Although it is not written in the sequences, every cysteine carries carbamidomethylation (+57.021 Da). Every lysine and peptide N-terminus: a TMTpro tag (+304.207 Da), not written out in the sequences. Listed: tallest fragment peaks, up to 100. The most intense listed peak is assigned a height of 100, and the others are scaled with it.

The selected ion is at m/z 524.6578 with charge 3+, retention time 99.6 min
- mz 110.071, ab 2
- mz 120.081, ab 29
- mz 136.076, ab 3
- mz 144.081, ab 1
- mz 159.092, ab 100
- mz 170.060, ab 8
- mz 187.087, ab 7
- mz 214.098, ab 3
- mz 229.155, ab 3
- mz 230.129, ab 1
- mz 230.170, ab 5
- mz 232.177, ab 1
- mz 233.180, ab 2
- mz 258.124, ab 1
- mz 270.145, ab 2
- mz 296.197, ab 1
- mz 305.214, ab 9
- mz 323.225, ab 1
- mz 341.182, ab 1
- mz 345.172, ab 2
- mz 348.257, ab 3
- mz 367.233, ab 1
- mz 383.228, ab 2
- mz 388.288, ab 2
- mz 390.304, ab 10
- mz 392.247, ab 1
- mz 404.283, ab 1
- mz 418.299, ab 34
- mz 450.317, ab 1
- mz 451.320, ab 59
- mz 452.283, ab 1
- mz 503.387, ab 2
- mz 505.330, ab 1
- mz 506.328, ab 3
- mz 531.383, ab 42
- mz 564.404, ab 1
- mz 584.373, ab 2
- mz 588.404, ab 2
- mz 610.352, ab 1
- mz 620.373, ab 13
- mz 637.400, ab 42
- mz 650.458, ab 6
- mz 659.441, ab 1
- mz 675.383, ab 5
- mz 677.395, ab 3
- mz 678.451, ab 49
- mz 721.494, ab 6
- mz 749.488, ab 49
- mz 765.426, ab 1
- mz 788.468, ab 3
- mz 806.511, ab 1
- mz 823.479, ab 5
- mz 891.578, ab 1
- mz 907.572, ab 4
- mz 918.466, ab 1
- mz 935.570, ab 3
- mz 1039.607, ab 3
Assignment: IIFAWWK (confidence 99%)
Modifications: only the fixed ones; Matched intensity: 85%; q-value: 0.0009; Order not fixed by the main ion series: none
Peak annotations: imm F at 120.081; imm W at 159.092; internal-AW-CO at 230.129; internal-AW at 258.124; whole tag at 305.214; a1 at 390.304; b1 at 418.299; y1 at 451.320; a2 at 503.387; b2 at 531.383; y2-NH3 at 620.373; y2 at 637.400; a3 at 650.458; b3 at 678.451; a4 at 721.494; b4 at 749.488; y3 at 823.479; a5 at 907.572; b5 at 935.570

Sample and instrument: The sample material stems from Rattus norvegicus. Sample details: material: hippocampus; time: young adult (8 weeks old at start); tmt mix: ethanol gavage and water gavage rats; fraction: 12. For digestion, trypsin was used. Spectra from Q Exactive HF.